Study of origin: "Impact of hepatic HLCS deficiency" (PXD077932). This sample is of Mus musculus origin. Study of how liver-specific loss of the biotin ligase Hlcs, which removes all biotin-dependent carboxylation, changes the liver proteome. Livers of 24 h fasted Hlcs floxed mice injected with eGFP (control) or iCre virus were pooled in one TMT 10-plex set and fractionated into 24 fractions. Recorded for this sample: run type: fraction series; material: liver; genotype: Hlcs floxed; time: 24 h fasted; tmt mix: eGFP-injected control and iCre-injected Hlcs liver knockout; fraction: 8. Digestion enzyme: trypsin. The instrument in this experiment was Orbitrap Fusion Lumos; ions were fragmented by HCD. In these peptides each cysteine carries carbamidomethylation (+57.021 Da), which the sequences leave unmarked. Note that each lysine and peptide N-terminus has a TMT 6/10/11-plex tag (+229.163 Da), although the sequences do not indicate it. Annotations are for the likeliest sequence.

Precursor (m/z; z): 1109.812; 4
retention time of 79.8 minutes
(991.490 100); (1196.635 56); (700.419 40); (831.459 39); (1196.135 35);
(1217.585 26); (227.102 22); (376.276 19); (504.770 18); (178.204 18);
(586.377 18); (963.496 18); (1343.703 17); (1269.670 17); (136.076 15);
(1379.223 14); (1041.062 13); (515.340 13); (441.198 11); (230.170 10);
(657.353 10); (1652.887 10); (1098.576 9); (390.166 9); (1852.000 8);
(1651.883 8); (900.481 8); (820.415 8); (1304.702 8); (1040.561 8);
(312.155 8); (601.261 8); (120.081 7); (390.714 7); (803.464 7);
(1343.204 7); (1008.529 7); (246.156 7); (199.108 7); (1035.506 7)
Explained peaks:
- immonium F, 120.081
- immonium Y, 136.076
- internal-PE-CO, 199.108
- internal-PE, 227.102
- intact tag, 230.170
- y2++, 246.156
- internal-PVD, 312.155
- y1, 376.276
- internal-PEY, 390.166
- internal-PVDE, 441.198
- b3, 515.340
- b4, 586.377
- b5, 700.419
- a6, 803.464
- b6, 831.459
- a7, 963.496
- b7, 991.490
- y16++, 1040.561
- y16++ 13C, 1041.062
- y19++, 1196.135
- y19++ 13C, 1196.635
- b9, 1217.585
- y20++, 1269.670
- y9, 1304.702
- y21++, 1343.204
- y21++ 13C, 1343.703
- y12, 1651.883
- y12 13C, 1652.887
- y14, 1852.000
Hits:
  ATIANMCPEYGATAAFFPVDEVSIAYLLQTGREEDK: highly likely
Molecular formula: C192[13C]8H309N45[15N]2O62S2 | Monoisotopic mass: 4435.2122 Da | Bonds covered: 15 of 35 | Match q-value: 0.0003